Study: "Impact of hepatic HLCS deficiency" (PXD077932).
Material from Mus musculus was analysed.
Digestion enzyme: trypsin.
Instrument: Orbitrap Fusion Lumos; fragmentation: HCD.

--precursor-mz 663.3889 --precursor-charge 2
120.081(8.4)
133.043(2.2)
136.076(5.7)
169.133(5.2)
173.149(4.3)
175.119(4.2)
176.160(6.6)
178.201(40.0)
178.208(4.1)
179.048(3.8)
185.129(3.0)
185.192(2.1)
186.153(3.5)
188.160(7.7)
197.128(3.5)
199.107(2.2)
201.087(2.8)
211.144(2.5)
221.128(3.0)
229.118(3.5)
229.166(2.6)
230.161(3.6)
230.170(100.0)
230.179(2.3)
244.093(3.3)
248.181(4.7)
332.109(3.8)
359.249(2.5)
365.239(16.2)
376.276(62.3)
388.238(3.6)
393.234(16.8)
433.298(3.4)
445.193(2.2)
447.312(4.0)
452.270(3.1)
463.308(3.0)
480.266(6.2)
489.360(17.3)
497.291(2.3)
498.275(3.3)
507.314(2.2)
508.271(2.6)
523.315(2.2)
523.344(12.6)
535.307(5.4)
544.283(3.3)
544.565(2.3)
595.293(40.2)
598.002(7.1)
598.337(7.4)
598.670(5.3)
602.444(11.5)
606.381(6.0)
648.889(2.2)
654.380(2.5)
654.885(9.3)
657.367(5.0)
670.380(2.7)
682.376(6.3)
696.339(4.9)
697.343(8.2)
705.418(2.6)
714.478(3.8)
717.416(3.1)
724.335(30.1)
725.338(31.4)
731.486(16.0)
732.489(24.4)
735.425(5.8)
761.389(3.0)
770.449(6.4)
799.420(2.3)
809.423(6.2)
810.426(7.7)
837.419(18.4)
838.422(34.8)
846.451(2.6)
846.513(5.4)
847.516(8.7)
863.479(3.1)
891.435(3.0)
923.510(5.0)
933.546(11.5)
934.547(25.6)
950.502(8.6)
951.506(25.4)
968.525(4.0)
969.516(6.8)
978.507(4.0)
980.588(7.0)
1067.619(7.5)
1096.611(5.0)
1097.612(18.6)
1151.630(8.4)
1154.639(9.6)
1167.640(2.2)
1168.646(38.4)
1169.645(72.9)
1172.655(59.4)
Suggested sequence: (tmt)-YSDELLK(tmt)
Probability correct: 99%
Alternatives: none
Calculated monoisotopic mass: 1324.7644 Da
Explained intensity: 36%
Cleavages seen: 6 of 6
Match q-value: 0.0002
Protein's organism: Mus musculus
Measured neutral mass: 1324.763 Da
Stretches of unproven order: none
Interpreted peaks:
| m/z | ion |
|---|---|
| 376.276 | y1 +K(tmt) |
| 489.360 | y2 +L |
| 602.444 | y3 +L |
| 731.486 | y4 +E |
| 846.513 | y5 +D |
| 933.546 | y6 +S |
| 393.234 | b1 +(tmt)-Y |
| 480.266 | b2 +S |
| 595.293 | b3 +D |
| 724.335 | b4 +E |
| 837.419 | b5 +L |
| 950.502 | b6 +L |
| 359.249 | y1-NH3 |
| 365.239 | a1 |
| 452.270 | a2 |
| 696.339 | a4 |
| 809.423 | a5 |
| 654.380 | prec-H2O++ |
| 332.109 | internal SDE |
| 445.193 | internal SDEL |
| 136.076 | Y immonium |
| 230.170 | intact tag |